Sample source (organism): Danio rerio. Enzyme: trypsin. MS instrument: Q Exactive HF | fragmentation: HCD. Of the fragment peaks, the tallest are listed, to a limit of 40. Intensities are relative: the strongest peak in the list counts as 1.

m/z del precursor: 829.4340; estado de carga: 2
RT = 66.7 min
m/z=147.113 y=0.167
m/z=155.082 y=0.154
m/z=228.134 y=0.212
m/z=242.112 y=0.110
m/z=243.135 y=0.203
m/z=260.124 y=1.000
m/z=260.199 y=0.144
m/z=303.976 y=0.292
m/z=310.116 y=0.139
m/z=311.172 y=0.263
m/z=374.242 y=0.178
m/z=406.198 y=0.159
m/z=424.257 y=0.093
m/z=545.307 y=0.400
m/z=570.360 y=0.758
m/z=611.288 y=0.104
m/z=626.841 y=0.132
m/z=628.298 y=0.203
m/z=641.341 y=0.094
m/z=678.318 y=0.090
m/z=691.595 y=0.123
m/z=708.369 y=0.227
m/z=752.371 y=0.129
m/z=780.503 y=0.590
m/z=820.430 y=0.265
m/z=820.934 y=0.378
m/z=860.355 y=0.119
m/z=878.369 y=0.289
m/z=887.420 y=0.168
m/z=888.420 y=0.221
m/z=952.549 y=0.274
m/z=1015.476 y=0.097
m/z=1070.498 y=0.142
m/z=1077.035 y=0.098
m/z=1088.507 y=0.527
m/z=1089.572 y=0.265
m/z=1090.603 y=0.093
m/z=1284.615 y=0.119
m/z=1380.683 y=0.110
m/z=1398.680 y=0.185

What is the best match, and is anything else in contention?
EIYYHGDPIPVNIK
Reliability: secure, 99%

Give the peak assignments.
m/z 147.113: y1
m/z 228.134: NI internal
m/z 243.135: b2
m/z 260.199: y2
m/z 310.116: HGD internal
m/z 311.172: PVN internal
m/z 374.242: y3
m/z 406.198: b3
m/z 424.257: IPVN internal
m/z 545.307: y10(2+)
m/z 570.360: y5
m/z 626.841: y11(2+)
m/z 708.369: y12(2+)
m/z 780.503: y7
m/z 820.430: precursor-H2O(2+)
m/z 820.934: precursor-NH3(2+)
m/z 860.355: b7-H2O
m/z 878.369: b7
m/z 952.549: y9
m/z 1070.498: b9-H2O
m/z 1088.507: b9
m/z 1284.615: b11
m/z 1380.683: b12-H2O
m/z 1398.680: b12